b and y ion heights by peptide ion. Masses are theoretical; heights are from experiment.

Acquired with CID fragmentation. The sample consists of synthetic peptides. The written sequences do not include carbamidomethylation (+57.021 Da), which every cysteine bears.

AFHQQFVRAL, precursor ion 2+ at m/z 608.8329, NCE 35
- 356.172[15] "b3"
- 359.240[20] "y3"
- 429.716[1] "b7(2+)"
- 431.251[2] "y7(2+)"
- 458.309[12] "y4"
- 484.230[10] "b4"
- 499.780[100] "y8(2+)"
- 507.767[48] "b8(2+)"
- 543.286[47] "b9(2+)"
- 573.314[7] "y9(2+)"
- 733.436[29] "y6"
- 759.357[7] "b6"
- 858.426[15] "b7"
- 861.494[35] "y7"
- 998.553[7] "y8"

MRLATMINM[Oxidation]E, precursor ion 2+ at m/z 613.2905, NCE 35
- 288.149[9] "b2"
- 295.096[14] "y2"
- 352.683[2] "b6(2+)"
- 401.233[5] "b3"
- 409.139[51] "y3"
- 466.246[7] "b8(2+)"
- 472.270[26] "b4"
- 522.223[23] "y4"
- 539.764[44] "b9(2+)"
- 547.770[7] "y9(2+)"
- 573.318[35] "b5"
- 653.263[14] "y5"
- 704.358[38] "b6"
- 754.311[20] "y6"
- 817.442[100] "b7"
- 825.348[5] "y7"
- 931.485[32] "b8"
- 938.432[10] "y8"
- 1078.521[5] "b9"

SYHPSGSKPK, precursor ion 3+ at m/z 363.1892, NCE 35
- 147.113[4] "y1"
- 244.166[4] "y2"
- 251.103[22] "b2"
- 286.627[4] "b5(2+)"
- 350.703[70] "y7(2+)"
- 388.162[22] "b3"
- 419.233[100] "y8(2+)"
- 422.701[4] "b8(2+)"
- 459.293[7] "y4"
- 471.227[4] "b9(2+)"
- 500.764[33] "y9(2+)"
- 516.314[7] "y5"
- 603.346[7] "y6"
- 700.399[11] "y7"

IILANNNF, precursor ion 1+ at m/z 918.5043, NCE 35
- 340.259[3] "b3"
- 394.172[5] "y3"
- 411.297[4] "b4"
- 508.215[30] "y4"
- 525.340[13] "b5"
- 579.252[31] "y5"
- 639.382[24] "b6"
- 692.336[100] "y6"
- 753.425[48] "b7"
- 805.420[2] "y7"

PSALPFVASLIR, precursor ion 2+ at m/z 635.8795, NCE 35
- 256.129[13] "b3"
- 369.213[21] "b4"
- 451.777[3] "y8(2+)"
- 466.266[2] "b5"
- 488.319[4] "y4"
- 508.319[2] "y9(2+)"
- 543.837[2] "y10(2+)"
- 559.356[6] "y5"
- 613.334[4] "b6"
- 658.425[2] "y6"
- 712.403[3] "b7"
- 783.440[3] "b8"
- 805.493[3] "y7"
- 902.546[100] "y8"
- 1015.630[4] "y9"
- 1086.667[4] "y10"
- 1173.699[2] "y11"

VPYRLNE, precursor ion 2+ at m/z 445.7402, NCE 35
- 197.128[3] "b2"
- 372.214[5] "b6(2+)"
- 396.206[100] "y6(2+)"
- 531.289[2] "y4"
- 629.377[2] "b5"
- 694.352[15] "y5"
- 743.420[3] "b6"
- 791.405[11] "y6"

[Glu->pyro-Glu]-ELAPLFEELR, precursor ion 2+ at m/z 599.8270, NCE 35
- 288.203[3] "y2"
- 296.160[1] "b3"
- 393.213[3] "b4"
- 417.246[9] "y3"
- 452.250[100] "y7(2+)"
- 487.769[13] "y8(2+)"
- 506.297[17] "b5"
- 546.288[33] "y4"
- 653.366[22] "b6"
- 693.357[21] "y5"
- 782.408[4] "b7"
- 806.441[3] "y6"
- 903.493[9] "y7"
- 911.451[2] "b8"
- 1024.535[3] "b9"

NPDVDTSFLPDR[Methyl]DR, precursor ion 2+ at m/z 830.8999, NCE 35
- 290.146[1] "y2"
- 327.130[1] "b3"
- 426.198[2] "b4"
- 460.263[6] "y3"
- 510.267[3] "y8(2+)"
- 541.225[9] "b5"
- 560.791[69] "y9(2+)"
- 618.304[6] "y10(2+)"
- 642.273[4] "b6"
- 667.839[100] "y11(2+)"
- 672.342[5] "y5"
- 686.331[1] "b12(2+)"
- 725.352[100] "y12(2+)"
- 729.305[2] "b7"
- 743.844[3] "b13(2+)"
- 773.878[8] "y13(2+)"
- 785.426[6] "y6"
- 876.373[3] "b8"
- 932.495[2] "y7"
- 989.457[8] "b9"
- 1120.575[11] "y9"
- 1201.537[7] "b11"
- 1235.601[1] "y10"
- 1371.654[2] "b12"
- 1486.681[15] "b13"

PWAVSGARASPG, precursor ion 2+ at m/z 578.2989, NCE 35
- 173.092[10] "y2"
- 260.124[3] "y3"
- 284.139[66] "b2"
- 308.164[1] "y7(2+)"
- 331.161[2] "y4"
- 351.680[3] "y8(2+)"
- 355.176[49] "b3"
- 401.214[2] "y9(2+)"
- 413.222[4] "b8(2+)"
- 436.733[2] "y10(2+)"
- 448.741[9] "b9(2+)"
- 454.245[29] "b4"
- 487.262[7] "y5"
- 492.257[33] "b10(2+)"
- 529.773[8] "y11(2+)"
- 540.783[77] "b11(2+)"
- 541.277[53] "b5"
- 558.299[10] "y6"
- 598.298[3] "b6"
- 615.321[63] "y7"
- 669.336[7] "b7"
- 702.353[88] "y8"
- 801.421[49] "y9"
- 825.437[4] "b8"
- 872.458[100] "y10"
- 896.474[11] "b9"
- 983.506[41] "b10"
- 1058.538[7] "y11"

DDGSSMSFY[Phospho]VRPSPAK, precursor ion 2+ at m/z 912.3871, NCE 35
- 288.083[2] "b3"
- 315.203[5] "y3"
- 375.115[4] "b4"
- 462.147[3] "b5"
- 499.287[12] "y5"
- 572.781[4] "y9(2+)"
- 593.187[2] "b6"
- 616.297[12] "y10(2+)"
- 655.389[31] "y6"
- 663.247[8] "b11(2+)"
- 680.219[4] "b7"
- 681.817[13] "y11(2+)"
- 711.773[2] "b12(2+)"
- 725.333[22] "y12(2+)"
- 754.457[26] "y7"
- 755.289[7] "b13(2+)"
- 768.849[11] "y13(2+)"
- 797.360[100] "y14(2+)"
- 803.816[4] "b14(2+)"
- 827.288[15] "b8"
- 839.334[7] "b15(2+)"
- 854.874[59] "y15(2+)"
- 997.487[33] "y8"
- 1070.317[4] "b9"
- 1144.555[30] "y9"
- 1169.386[5] "b10"
- 1231.587[51] "y10"
- 1325.487[15] "b11"
- 1362.628[9] "y11"
- 1422.540[2] "b12"
- 1449.660[5] "y12"
- 1509.572[1] "b13"
- 1536.692[1] "y13"
- 1677.661[6] "b15"

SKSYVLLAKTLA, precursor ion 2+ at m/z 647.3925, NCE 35
- 203.139[3] "y2"
- 216.134[14] "b2"
- 303.166[5] "b3"
- 304.187[7] "y3"
- 365.247[4] "y7(2+)"
- 396.237[8] "b7(2+)"
- 414.781[25] "y8(2+)"
- 432.282[29] "y4"
- 466.230[14] "b4"
- 495.803[31] "b9(2+)"
- 503.319[50] "y5"
- 539.829[6] "y10(2+)"
- 546.327[35] "b10(2+)"
- 565.298[49] "b5"
- 602.869[100] "b11(2+)"
- 603.876[59] "y11(2+)"
- 616.403[51] "y6"
- 678.382[39] "b6"
- 729.487[54] "y7"
- 791.466[64] "b7"
- 828.555[22] "y8"
- 862.503[51] "b8"
- 990.598[34] "b9"
- 991.619[29] "y9"
- 1078.651[41] "y10"
- 1091.646[18] "b10"
- 1204.730[1] "b11"

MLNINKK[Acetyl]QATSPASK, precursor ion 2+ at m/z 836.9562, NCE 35
- 245.132[3] "b2"
- 305.182[5] "y3"
- 331.179[1] "y7(2+)"
- 359.175[40] "b3"
- 395.209[2] "y8(2+)"
- 402.235[76] "y4"
- 472.259[14] "b4"
- 480.261[1] "y9(2+)"
- 489.267[45] "y5"
- 542.303[2] "b9(2+)"
- 544.309[5] "y10(2+)"
- 586.302[12] "b5"
- 590.314[42] "y6"
- 592.826[6] "b10(2+)"
- 601.330[10] "y11(2+)"
- 636.342[2] "b11(2+)"
- 657.872[20] "y12(2+)"
- 661.352[56] "y7"
- 684.869[1] "b12(2+)"
- 714.397[74] "b6"
- 720.387[3] "b13(2+)"
- 763.903[8] "b14(2+)"
- 771.436[27] "y14(2+)"
- 789.410[41] "y8"
- 884.502[35] "b7"
- 959.516[98] "y9"
- 1012.561[35] "b8"
- 1083.598[30] "b9"
- 1087.611[46] "y10"
- 1184.646[50] "b10"
- 1201.654[100] "y11"
- 1271.678[51] "b11"
- 1314.738[16] "y12"
- 1428.781[11] "y13"
- 1439.767[9] "b13"
- 1526.800[4] "b14"

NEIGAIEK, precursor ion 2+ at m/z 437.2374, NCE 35
- 147.113[2] "y1"
- 244.093[48] "b2"
- 276.155[4] "y2"
- 315.695[2] "y6(2+)"
- 357.177[33] "b3"
- 380.216[2] "y7(2+)"
- 389.239[5] "y3"
- 414.198[8] "b4"
- 460.277[3] "y4"
- 485.235[1] "b5"
- 517.298[63] "y5"
- 598.320[3] "b6"
- 630.382[100] "y6"
- 727.362[13] "b7"
- 759.425[2] "y7"

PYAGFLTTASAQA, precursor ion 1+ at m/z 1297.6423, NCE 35
- 536.250[5] "b5"
- 649.334[24] "b6"
- 750.382[15] "b7"
- 762.399[4] "y8"
- 851.430[7] "b8"
- 909.468[3] "y9"
- 922.467[24] "b9"
- 966.489[6] "y10"
- 1009.499[22] "b10"
- 1037.526[6] "y11"
- 1080.536[24] "b11"
- 1200.589[2] "y12"
- 1208.595[100] "b12"